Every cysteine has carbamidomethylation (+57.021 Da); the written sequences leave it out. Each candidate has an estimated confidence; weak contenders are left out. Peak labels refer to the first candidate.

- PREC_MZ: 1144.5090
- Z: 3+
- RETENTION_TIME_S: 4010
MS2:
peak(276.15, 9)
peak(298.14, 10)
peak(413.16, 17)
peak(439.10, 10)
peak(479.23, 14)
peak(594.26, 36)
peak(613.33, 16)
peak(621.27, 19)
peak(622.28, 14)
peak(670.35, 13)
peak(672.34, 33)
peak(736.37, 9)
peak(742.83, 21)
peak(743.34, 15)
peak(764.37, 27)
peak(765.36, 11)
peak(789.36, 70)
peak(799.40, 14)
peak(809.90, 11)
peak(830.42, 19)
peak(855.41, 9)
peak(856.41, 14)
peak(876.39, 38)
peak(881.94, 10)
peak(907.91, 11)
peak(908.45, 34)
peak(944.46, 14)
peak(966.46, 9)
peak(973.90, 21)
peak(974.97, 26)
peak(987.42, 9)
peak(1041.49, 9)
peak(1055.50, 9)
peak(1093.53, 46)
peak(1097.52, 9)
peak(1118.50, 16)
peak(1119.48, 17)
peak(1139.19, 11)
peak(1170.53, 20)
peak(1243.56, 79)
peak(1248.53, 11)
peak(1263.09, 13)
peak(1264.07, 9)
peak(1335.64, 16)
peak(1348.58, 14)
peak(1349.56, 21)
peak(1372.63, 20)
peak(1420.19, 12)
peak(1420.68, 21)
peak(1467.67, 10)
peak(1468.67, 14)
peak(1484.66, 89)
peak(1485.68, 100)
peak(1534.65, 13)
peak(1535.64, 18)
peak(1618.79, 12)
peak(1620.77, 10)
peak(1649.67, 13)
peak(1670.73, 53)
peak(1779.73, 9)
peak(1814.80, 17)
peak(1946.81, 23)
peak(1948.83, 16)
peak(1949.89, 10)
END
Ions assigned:
276.15 → y2
298.14 → internal-PAE
613.33 → b6
621.27 → y5
789.36 → y7
799.40 → b8
876.39 → y8
973.90 → y18++
987.42 → y9-NH3
1055.50 → b10
1119.48 → y10
1248.53 → y11
1349.56 → y12
1372.63 → b13
1468.67 → b14-NH3
1535.64 → y14
1649.67 → y15
1946.81 → y18
Putative IDs:
1. GKQAEVADQQTTDLPAENGETEN[Deamidated]QSPASEEEK, 30%
2. GKQAEVADQQTTDLPAENGETENQ[Deamidated]SPASEEEK, 30%
3. GKQAEVADQQTTDLPAEN[Deamidated]GETENQSPASEEEK, 25%
Localization is not certain.

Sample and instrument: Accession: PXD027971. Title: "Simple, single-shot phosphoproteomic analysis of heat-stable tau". Organisms in this study: Macaca mulatta and Rattus norvegicus. The proteins underwent trypsin digestion. These spectra were measured on Q Exactive.